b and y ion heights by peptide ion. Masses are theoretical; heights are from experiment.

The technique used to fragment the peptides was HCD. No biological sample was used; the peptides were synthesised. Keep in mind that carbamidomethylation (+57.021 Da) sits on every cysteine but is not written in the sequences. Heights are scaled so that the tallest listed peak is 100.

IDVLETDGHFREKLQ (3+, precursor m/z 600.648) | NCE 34
147.076   56 y(1) / 229.118   100 b(2) / 260.160   23 y(2) / 328.187   40 b(3) / 388.255   5 y(3) / 479.267   6 y(7) 2+
507.778   27 y(8) 2+ / 517.298   2 y(4) / 565.291   9 y(9) 2+ / 615.815   43 y(10) 2+ / 673.399   14 y(5) / 680.336   51 y(11) 2+
736.878   58 y(12) 2+ / 770.891   9 b(13) 2+ / 786.412   27 y(13) 2+ / 820.468   21 y(6) / 827.433   7 b(14) 2+ / 843.409   4 b(8)
843.926   32 y(14) 2+ / 957.526   8 y(7) / 1014.548   21 y(8) / 1129.575   11 y(9) / 1230.623   16 y(10) / 1359.665   10 y(11)
1472.749   3 y(12)

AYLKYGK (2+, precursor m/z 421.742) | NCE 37
147.113   18 y(1) / 204.134   42 y(2) / 235.108   17 b(2) / 304.692   1 y(5) 2+ / 367.198   100 y(3) / 386.224   3 y(6) 2+
495.293   35 y(4) / 608.377   33 y(5) / 771.440   4 y(6)

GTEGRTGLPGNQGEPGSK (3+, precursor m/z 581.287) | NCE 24
147.113   1 y(1) / 159.076   5 b(2) / 234.145   1 y(2) / 291.166   1 y(3) / 351.674   2 y(7) 2+ / 386.701   5 b(8) 2+
388.219   17 y(4) / 408.696   4 y(8) 2+ / 435.227   5 b(9) 2+ / 463.738   4 b(10) 2+ / 485.733   100 y(10) 2+ / 501.242   2 b(5)
517.262   2 y(5) / 520.760   6 b(11) 2+ / 542.275   2 y(11) 2+ / 570.786   1 y(12) 2+ / 574.283   23 y(6) / 584.789   12 b(12) 2+
602.289   1 b(6) / 613.300   2 b(13) 2+ / 621.310   1 y(13) 2+ / 659.311   3 b(7) / 677.821   5 b(14) 2+ / 702.342   7 y(7)
727.871   10 y(15) 2+ / 772.395   70 b(8) / 792.392   19 y(16) 2+ / 816.385   5 y(8) / 873.406   7 y(9) / 926.469   5 b(10)
970.459   13 y(10) / 1040.512   3 b(11) / 1083.543   1 y(11)

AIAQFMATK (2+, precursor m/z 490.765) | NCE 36
147.113   54 y(1) / 185.128   80 b(2) / 248.160   46 y(2) / 256.166   5 b(3) / 319.198   54 y(3) / 450.238   50 y(4)
597.307   80 y(5) / 725.365   22 y(6) / 796.402   100 y(7)

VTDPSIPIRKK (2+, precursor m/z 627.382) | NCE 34
147.113   6 y(1) / 201.123   7 b(2) / 275.208   2 y(2) / 316.150   4 b(3) / 321.227   2 y(5) 2+ / 377.769   2 y(6) 2+
413.203   2 b(4) / 431.309   2 y(3) / 469.811   41 y(8) 2+ / 500.235   3 b(5) / 544.393   2 y(4) / 577.848   4 y(10) 2+
613.319   1 b(6) / 641.446   100 y(5) / 754.530   12 y(6) / 841.562   18 y(7) / 938.615   67 y(8) / 979.557   1 b(9)
1053.641   12 y(9) / 1107.652   1 b(10) / 1154.689   4 y(10)

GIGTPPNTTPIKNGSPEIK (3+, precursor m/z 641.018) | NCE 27
147.113   1 y(1) / 171.113   10 b(2) / 228.134   4 b(3) / 260.197   2 y(2) / 329.182   12 b(4) / 486.292   1 y(4)
541.814   1 y(10) 2+ / 744.389   3 y(7) / 748.409   9 y(14) 2+ / 796.936   100 y(15) 2+ / 839.426   1 b(9) / 847.460   3 y(16) 2+
872.484   1 y(8) / 875.970   27 y(17) 2+ / 936.479   1 b(10) / 1082.620   3 y(10)